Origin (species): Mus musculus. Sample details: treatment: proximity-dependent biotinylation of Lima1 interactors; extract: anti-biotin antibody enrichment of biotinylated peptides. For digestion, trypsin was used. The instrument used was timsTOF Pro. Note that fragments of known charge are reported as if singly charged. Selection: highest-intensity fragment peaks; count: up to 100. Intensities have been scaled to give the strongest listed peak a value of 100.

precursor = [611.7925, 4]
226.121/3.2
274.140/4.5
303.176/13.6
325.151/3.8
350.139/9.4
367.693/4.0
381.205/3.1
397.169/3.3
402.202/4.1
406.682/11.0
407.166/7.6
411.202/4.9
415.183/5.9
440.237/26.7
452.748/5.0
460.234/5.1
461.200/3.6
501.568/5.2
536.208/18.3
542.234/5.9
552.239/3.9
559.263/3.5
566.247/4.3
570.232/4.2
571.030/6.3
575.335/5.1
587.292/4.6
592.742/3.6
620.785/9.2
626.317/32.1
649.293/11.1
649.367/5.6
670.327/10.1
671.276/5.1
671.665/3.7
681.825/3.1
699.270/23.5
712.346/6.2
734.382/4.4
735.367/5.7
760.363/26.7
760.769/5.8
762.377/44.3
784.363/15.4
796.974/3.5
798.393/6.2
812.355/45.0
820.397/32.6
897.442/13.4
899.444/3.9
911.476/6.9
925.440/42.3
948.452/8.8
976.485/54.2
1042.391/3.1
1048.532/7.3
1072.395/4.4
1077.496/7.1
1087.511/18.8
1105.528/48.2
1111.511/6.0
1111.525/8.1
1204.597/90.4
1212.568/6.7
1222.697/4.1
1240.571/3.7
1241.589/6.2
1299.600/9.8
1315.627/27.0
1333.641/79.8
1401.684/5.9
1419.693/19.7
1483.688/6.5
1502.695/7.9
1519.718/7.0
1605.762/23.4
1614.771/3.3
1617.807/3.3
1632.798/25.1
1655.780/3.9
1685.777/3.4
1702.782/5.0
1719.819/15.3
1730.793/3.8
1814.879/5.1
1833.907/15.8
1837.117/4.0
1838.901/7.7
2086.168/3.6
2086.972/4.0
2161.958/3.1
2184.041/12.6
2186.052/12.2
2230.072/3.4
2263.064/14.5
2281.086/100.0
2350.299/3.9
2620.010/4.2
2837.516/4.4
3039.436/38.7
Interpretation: YPGDHELLWEVEGVGHWHQR
Match confidence: 99%
Modified residues: none
Theoretical neutral mass: 2443.1458 Da
Intensity explained: 68%
Bonds covered: 15 of 19
Organism: Mus musculus
Observed mass: 2443.141 Da
Order not shown by the fragments: G3-H5, G15-H16, Q19-R20
Annotated peaks: y6^3 (274.140); y2 (303.176); b6^2 (350.139); y10^3 (402.202); b7^2 (406.682); PGDH internal (407.166); EVEG internal (415.183); y3 (440.237); y7^2 (460.234); PGDHE internal (536.208); a5 (542.234); b5 (570.232); y19^4 (571.030); b10^2 (620.785); y4 (626.317); PGDHEL internal (649.293); b11^2 (670.327); a6 (671.276); b6 (699.270); y12^2 (760.363); a7 (784.363); b7 (812.355); y6 (820.397); a8 (897.442); b8 (925.440); y8 (976.485); y9-H2O (1087.511); y9 (1105.528); b9 (1111.525); y10 (1204.597); a10 (1212.568); b10 (1240.571); y11-H2O (1315.627); y11 (1333.641); y12-NH3 (1502.695); y12 (1519.718); y13-H2O (1614.771); y13 (1632.798); y18 (2184.041); y19-H2O (2263.064); y19 (2281.086)